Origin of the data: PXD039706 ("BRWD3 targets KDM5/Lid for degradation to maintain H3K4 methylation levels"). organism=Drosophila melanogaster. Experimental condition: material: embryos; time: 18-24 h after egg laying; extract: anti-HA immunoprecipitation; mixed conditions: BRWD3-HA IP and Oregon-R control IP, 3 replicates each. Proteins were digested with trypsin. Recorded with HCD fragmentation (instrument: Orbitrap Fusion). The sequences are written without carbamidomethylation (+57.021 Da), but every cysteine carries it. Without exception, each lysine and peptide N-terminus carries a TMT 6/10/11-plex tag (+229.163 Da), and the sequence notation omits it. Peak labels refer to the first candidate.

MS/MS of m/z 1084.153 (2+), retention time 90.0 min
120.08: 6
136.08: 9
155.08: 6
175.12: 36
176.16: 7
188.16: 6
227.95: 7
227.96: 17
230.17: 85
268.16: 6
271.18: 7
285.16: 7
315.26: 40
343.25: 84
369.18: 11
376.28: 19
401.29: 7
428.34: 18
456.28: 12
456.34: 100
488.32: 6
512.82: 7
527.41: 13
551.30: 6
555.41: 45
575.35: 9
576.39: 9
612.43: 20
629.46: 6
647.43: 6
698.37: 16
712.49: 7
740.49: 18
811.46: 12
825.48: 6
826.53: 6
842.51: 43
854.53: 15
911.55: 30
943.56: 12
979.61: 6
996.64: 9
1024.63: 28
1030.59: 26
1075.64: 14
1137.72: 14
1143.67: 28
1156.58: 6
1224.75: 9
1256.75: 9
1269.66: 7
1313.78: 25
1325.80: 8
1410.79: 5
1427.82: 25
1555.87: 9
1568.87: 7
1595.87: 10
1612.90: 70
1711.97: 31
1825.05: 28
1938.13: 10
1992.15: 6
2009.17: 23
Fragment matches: y1 at 175.12, y3 at 401.29, y4 at 488.32, y5 at 575.35, y8 at 842.51, y9 at 943.56, y10 at 1030.59, y11 at 1143.67, y12 at 1256.75, y13 at 1313.78, y14 at 1427.82, y15 at 1555.87, y16 at 1612.90, y17 at 1711.97, y18 at 1825.05, b1 at 343.25, b2 at 456.34, b3 at 555.41, b4 at 612.43, b5 at 740.49, b6 at 854.53, b7 at 911.55, b8 at 1024.63, b9 at 1137.72, b10 at 1224.75, b11 at 1325.80, y2-17 at 271.18, y8-17 at 825.48, y14-17 at 1410.79, y16-17 at 1595.87, a1 at 315.26, a2 at 428.34, a3 at 527.41, a5 at 712.49, a6 at 826.53, a8 at 996.64, precursor-17^2+ at 1075.64, int PAV at 268.16, int VGQ at 285.16, whole tag at 230.17
Suggested sequence: LLVGQNGILSTPAVSSLIR
Reliability: confident
Other contenders: none in contention
Share of listed intensity explained: 81%
Bond coverage: 15 of 18
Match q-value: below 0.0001
Source protein: Phosphoglucomutase 1 (Pgm1, Q9VUY9)
Observed mass: 2166.291 Da
Order taken from the database: P12-V14